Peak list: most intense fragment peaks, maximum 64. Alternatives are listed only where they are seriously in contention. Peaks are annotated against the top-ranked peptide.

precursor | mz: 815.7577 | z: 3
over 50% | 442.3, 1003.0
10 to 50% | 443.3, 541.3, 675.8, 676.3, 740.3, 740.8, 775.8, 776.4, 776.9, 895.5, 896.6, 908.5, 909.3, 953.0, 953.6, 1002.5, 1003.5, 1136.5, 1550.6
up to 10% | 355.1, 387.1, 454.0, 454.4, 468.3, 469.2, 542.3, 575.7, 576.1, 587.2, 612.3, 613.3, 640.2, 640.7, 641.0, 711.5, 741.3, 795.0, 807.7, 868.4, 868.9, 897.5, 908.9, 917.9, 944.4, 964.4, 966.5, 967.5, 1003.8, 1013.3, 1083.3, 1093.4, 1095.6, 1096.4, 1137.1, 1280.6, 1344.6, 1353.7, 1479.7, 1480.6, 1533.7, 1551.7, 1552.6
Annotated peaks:
442.3,y_4
541.3,y_5 +V
612.3,y_6 +A
711.5,y_7 +V
895.5,y_9 +PS
966.5,y_10 +A
1095.6,y_11 +E
468.3,b_1 +(+304.21)-Y
964.4,b_6
1093.4,b_7 +E
675.8,b_10 2+ +GEA
1479.7,b_11 +E
740.8,b_11 2+
1550.6,b_12 +A
776.4,b_12 2+
953.0,b_16 2+
1003.0,b_17 2+ +V
1136.5,b_20 2+ +PAV
1533.7,b_12-NH3
908.5,b_15-H2O 2+
443.3,y_4 isotope
469.2,b_1 isotope
967.5,y_10 isotope
1096.4,y_11 isotope
1480.6,b_11 isotope
1551.7,b_12 isotope
Leading candidate: (+304.21)-YPEQAAEGEAEAPSVAVPAVR [0.99]
Mods: a TMTpro tag on the N-terminus
Mass error: +0.2 ppm
Bonds covered: 11 of 20
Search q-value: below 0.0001
Protein match: Myo-inositol 2-dehydrogenase (KY5_0161c, A0A291Q0G0)
Location: 372-392
Organism: Streptomyces formicae
Precursor neutral mass: 2444.251 Da
Residues the ladder does not order: P2-A6, G8-A10, P13-S14, P18-V20

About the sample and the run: The sample was taken from Streptomyces formicae. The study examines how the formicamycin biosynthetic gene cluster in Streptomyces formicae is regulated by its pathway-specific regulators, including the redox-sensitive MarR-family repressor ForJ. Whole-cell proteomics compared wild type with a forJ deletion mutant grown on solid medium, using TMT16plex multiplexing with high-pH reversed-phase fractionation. Sample details: material: whole-cell biomass; medium: SFM agar; time: 5 days growth. The protease used was trypsin. Spectra were recorded on Orbitrap Eclipse using CID fragmentation. MS2 resolution: low (0.5 m/z tolerance).